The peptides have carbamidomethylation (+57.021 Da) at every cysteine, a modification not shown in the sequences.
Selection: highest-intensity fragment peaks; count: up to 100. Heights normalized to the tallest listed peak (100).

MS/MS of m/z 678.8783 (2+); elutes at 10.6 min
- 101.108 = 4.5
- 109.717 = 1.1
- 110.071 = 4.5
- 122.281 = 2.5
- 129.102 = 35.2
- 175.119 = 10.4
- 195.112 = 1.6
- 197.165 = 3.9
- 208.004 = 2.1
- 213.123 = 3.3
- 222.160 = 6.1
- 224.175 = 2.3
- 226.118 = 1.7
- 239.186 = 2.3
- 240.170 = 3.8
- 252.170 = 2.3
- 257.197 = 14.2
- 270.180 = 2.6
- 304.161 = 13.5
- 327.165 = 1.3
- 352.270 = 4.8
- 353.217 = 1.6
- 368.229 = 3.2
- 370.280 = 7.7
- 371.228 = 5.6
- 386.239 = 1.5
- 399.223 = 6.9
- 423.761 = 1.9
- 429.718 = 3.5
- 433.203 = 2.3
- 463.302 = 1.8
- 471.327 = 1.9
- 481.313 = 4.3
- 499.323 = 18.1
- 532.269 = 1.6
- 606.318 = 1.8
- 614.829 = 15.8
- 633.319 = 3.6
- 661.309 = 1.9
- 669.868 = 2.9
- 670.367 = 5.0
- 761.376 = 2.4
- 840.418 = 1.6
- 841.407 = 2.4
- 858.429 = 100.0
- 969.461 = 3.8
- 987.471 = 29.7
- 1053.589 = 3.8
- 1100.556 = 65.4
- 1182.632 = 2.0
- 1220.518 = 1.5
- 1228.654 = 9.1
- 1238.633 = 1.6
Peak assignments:
175.119 y(1) +R
304.161 y(2) +E
433.203 y(3) +E
532.269 y(4) +V
633.319 y(5) +T
761.376 y(6) +Q
858.429 y(7) +P
429.718 y(7)^2+
987.471 y(8) +E
1100.556 y(9) +L
1228.654 y(10) +K
614.829 y(10)^2+
257.197 b(2) +KK
370.280 b(3) +L
499.323 b(4) +E
1053.589 b(9)
1182.632 b(10) +E
840.418 y(7)-H2O
841.407 y(7)-NH3
969.461 y(8)-H2O
606.318 y(10)-NH3^2+
239.186 b(2)-H2O
240.170 b(2)-NH3
352.270 b(3)-H2O
481.313 b(4)-H2O
101.108 a(1)
471.327 a(4)
669.868 precursor-H2O^2+
670.367 precursor-NH3^2+
226.118 PQ internal
327.165 PQT internal
353.217 KLE-H2O internal
371.228 KLE internal
Suggested sequence: KKLEPQTVEER 99%
PTMs: none | Elemental formula: C58H101N17O20 | Theoretical neutral mass: 1355.7409 Da | Error: +0.9 ppm | Share of listed intensity explained: 80% | Bond coverage: 10 of 10 | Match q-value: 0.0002 | From protein: Obscurin (OBSCN, Q5VST9) | Measured neutral mass: 1355.742 Da | Order not fixed by the main ion series: none

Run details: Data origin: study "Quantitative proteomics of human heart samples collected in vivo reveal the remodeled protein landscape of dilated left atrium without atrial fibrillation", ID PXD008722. Species: Homo sapiens. Recorded for this sample: material: right atrium biopsy; clinical group: mitral valve regurgitation; fraction: 9. The enzyme used for digestion was trypsin. Instrument: Q Exactive (fragmentation by HCD).